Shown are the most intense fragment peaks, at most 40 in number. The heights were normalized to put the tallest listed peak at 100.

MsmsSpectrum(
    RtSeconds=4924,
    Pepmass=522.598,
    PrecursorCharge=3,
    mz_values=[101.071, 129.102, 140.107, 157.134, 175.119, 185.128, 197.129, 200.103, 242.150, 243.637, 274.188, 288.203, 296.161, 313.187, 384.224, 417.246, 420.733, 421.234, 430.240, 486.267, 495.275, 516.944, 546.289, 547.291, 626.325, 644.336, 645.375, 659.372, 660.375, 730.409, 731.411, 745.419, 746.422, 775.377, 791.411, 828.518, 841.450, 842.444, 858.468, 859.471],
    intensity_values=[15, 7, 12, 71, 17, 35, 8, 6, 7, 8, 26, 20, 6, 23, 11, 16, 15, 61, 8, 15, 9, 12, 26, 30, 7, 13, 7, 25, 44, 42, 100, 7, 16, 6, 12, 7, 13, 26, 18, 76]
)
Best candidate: KFAMK(+56.03)EMGTPDVR [0.20]; or K(+56.03)FAMKEMGTPDVR [0.15]; or anything else [0.65]
Same sequence; the site is what is uncertain.
Precursor neutral mass: 1564.772 Da
Assignments for the leading candidate:
y1 175.119
y4²⁺ 243.637
y2 274.188
y4 486.267
y6-H2O 626.325
y6 644.336
y7 775.377
b6 791.411

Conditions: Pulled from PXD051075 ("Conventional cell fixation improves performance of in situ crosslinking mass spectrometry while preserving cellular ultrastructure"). Species listed for the study: Escherichia coli and Homo sapiens. Peptides were generated by digestion with trypsin. Mass spectrometer Orbitrap Eclipse, fragmentation HCD.